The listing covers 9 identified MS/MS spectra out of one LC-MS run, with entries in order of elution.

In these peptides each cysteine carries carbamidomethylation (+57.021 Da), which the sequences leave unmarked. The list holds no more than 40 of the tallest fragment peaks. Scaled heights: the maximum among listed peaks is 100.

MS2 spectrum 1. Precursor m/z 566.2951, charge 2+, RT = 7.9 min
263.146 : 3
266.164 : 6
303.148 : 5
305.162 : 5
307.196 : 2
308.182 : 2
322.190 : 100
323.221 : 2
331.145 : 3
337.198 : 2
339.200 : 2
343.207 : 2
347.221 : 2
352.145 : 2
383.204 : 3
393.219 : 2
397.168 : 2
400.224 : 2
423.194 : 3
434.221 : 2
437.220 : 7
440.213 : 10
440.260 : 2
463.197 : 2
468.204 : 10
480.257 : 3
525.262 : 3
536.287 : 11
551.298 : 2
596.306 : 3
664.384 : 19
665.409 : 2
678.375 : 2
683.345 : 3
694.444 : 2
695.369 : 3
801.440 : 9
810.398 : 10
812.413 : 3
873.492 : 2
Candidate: AGMAHKVDFR
Certainty: 99%
Order taken from the database: A1-A4, F9-R10
Peak assignments:
ion	m/z
int. HK	266.164
y2-NH3	305.162
y2	322.190
b4	331.145
int. AHK	337.198
int. GMAH	397.168
y3	437.220
a5	440.213
b5	468.204
int. HKVD	480.257
y4	536.287
b6	596.306
y5	664.384
b7	695.369
y6	801.440
b8	810.398

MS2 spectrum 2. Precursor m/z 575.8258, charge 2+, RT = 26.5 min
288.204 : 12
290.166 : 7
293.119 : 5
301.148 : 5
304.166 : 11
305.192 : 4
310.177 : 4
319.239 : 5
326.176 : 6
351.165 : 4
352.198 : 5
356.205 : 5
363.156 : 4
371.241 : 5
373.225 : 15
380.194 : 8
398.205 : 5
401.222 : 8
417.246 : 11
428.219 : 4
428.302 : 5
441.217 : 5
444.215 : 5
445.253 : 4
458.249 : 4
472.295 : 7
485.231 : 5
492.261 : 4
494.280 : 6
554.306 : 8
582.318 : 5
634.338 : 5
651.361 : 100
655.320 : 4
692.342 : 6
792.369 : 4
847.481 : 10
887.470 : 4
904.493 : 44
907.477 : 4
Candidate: VFGPVPHELR
Certainty: 99%
Order taken from the database: V1-F2, L9-R10
Peak assignments:
ion	m/z
y2	288.204
b3	304.166
a4	373.225
int. HEL	380.194
b4	401.222
y3	417.246
y4	554.306
y5-NH3	634.338
y5	651.361
y7	847.481
y8-NH3	887.470
y8	904.493

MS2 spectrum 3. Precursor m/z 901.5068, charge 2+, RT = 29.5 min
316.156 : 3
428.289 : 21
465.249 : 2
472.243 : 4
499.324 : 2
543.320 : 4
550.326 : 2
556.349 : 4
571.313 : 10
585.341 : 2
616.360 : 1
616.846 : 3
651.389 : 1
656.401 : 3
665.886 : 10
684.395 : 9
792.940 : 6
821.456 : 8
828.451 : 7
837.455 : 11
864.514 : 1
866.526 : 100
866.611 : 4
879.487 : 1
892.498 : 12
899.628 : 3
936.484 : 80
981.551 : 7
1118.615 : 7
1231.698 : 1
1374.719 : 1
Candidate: GVVTDVIHDPGRGAPLAK
Certainty: 99%
Species: Hordeum vulgare
Order taken from the database: G1-D5, P10-R12, P15-L16
Peak assignments:
ion	m/z
y4	428.289
int. DVIH	465.249
b5	472.243
y5	499.324
a6	543.320
y6	556.349
b6	571.313
a7	656.401
y13++	665.886
b7	684.395
b16++	792.940
b8	821.456
b17++	828.451
y9	866.526
prec-H2O++	892.498
b9	936.484
y10	981.551
y11	1118.615
y12	1231.698
b14	1374.719

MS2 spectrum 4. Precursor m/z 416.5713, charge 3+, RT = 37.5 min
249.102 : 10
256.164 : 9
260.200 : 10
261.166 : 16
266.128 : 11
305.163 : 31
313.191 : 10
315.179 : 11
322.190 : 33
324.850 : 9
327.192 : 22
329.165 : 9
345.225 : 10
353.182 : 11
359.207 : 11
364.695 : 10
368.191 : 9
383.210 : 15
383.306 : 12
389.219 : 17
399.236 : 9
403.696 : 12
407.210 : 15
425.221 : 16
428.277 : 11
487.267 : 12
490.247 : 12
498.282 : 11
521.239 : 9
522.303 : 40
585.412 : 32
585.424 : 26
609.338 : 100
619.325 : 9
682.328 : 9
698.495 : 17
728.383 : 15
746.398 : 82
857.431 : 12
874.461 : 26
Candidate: IFIQHSSLFR
Certainty: 99%
Order taken from the database: I1-I3, F9-R10
Peak assignments:
ion	m/z
int. QH	266.128
y2-NH3	305.163
y2	322.190
y6-H2O++	364.695
int. FIQ	389.219
b7++	407.210
y4	522.303
y5	609.338
y6-H2O	728.383
y6	746.398
y7-NH3	857.431
y7	874.461

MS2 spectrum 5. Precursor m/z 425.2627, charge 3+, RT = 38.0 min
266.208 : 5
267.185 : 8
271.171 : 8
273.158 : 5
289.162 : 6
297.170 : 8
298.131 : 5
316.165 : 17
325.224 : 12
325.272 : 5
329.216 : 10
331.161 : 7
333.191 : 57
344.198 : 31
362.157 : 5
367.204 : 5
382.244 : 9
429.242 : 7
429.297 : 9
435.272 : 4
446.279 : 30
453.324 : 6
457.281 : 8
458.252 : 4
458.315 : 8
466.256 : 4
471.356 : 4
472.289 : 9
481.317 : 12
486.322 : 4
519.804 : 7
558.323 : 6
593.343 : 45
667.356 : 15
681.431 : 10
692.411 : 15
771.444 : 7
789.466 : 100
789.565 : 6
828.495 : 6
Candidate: SIGVKPVFLTGR
Certainty: 90%
Species: Hordeum vulgare
Order taken from the database: S1-K5, T10-R12
Peak assignments:
ion	m/z
y5++	297.170
y3-NH3	316.165
int. VKP	325.224
y3	333.191
int. PVF	344.198
int. GVKP	382.244
y4-NH3	429.242
y4	446.279
int. PVFL	457.281
y5	593.343
b7	681.431
y6	692.411
y7-H2O	771.444
y7	789.466
b8	828.495

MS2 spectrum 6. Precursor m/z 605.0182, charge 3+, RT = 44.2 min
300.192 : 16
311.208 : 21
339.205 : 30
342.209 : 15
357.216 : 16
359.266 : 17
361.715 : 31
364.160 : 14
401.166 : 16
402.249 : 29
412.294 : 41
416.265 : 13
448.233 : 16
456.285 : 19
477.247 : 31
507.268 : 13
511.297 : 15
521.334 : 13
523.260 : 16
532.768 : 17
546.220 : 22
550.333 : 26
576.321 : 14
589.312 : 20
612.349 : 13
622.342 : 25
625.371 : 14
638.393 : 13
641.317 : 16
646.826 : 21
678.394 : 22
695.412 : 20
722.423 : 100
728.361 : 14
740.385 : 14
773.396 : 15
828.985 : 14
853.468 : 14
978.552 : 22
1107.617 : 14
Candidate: GVSLVLHGASGLPHELVK
Certainty: 90%
Order taken from the database: G1-V2, S3-L4, L6-H7, G8-G11, H14-E15, L16-K18
Peak assignments:
ion	m/z
int. VSL	300.192
b4-H2O	339.205
b4	357.216
y3	359.266
y6++	361.715
b5	456.285
int. LPHE	477.247
int. PHELV	576.321
y5	625.371
y6	722.423
y16++	828.985
b11	978.552
y11	1107.617
Looks chimeric with: AIKVPEGFDYDLYNRNDINR (4+, m/z 603.81): y3 402.249, b4 412.294, b6 638.393, b7 695.412

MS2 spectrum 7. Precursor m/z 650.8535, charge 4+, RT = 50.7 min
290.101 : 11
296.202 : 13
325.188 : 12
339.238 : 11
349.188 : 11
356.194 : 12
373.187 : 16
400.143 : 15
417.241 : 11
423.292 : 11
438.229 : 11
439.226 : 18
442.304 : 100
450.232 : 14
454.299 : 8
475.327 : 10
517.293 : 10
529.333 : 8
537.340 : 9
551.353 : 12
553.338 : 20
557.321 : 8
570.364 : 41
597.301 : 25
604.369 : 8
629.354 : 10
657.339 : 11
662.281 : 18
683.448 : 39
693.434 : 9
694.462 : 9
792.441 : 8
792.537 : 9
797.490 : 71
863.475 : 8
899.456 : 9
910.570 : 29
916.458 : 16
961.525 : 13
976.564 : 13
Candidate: KYDLHSTAPFQSSDILNLQPVVK
Certainty: 90%
Order taken from the database: K1-H5, S6-A8, P9-I15, P20-K23
Peak assignments:
ion	m/z
int. SSD	290.101
int. QPV	325.188
int. NLQ	356.194
int. PFQ	373.187
y4	442.304
y5-NH3	553.338
y5	570.364
b5	657.339
int. PFQSSD	662.281
y6	683.448
y7	797.490
y8	910.570
b8	916.458

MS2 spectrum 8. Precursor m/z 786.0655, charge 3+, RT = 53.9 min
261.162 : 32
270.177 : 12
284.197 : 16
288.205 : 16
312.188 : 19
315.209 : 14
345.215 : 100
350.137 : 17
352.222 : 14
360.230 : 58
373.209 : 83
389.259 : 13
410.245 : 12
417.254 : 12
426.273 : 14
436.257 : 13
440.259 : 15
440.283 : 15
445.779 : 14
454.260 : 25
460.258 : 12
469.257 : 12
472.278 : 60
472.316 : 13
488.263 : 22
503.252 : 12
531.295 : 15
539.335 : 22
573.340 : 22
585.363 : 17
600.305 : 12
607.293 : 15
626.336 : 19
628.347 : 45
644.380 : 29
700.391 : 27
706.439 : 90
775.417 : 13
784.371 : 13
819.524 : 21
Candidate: IFVGGVAWETTEESFSKHFGK
Certainty: 90%
Order taken from the database: I1-F2, G5-V6, W8-E13, S14-K17, H18-K21
Peak assignments:
ion	m/z
b2	261.162
b3	360.230
a4	389.259
b4	417.254
y8++	469.257
y4	488.263
b6	573.340
b7	644.380

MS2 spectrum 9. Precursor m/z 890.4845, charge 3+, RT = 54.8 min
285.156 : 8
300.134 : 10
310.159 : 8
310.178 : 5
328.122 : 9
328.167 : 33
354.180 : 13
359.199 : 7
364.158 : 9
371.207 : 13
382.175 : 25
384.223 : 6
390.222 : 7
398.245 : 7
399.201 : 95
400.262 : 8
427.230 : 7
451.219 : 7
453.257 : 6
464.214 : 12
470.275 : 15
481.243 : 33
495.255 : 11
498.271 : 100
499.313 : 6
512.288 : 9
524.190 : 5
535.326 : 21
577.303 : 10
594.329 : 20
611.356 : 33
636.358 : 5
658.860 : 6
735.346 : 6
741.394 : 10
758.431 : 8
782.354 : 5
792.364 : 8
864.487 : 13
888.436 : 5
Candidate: VNNAVLFDQATYDKLLTEVPKYK
Certainty: 90%
Species: Hordeum vulgare
Order taken from the database: V1-N3, D8-L16, T17-V19, P20-K21, Y22-K23
Peak assignments:
ion	m/z
int. NAV	285.156
int. NNA	300.134
b3-H2O	310.159
y2	310.178
b3	328.167
a4	371.207
b4-NH3	382.175
int. NAVL	398.245
b4	399.201
a5	470.275
b5-NH3	481.243
b5	498.271
y4	535.326
b6-NH3	594.329
b6	611.356
b7-NH3	741.394
b7	758.431
y7	864.487

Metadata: Taxon: Hordeum vulgare. Formaldehyde-fixed flow-sorted chromosomes were decrosslinked by heat, DNA digested by nuclease, proteins digested with trypsin in-gel or in-solution, peptides fractionated by SCX or reversed-phase microgradient, then nanoLC-MS/MS on a maXis UHR-Q-TOF, top-5 data-dependent CID. The sample: strain: Morex. Proteolytic enzyme: trypsin. Data were collected on maXis.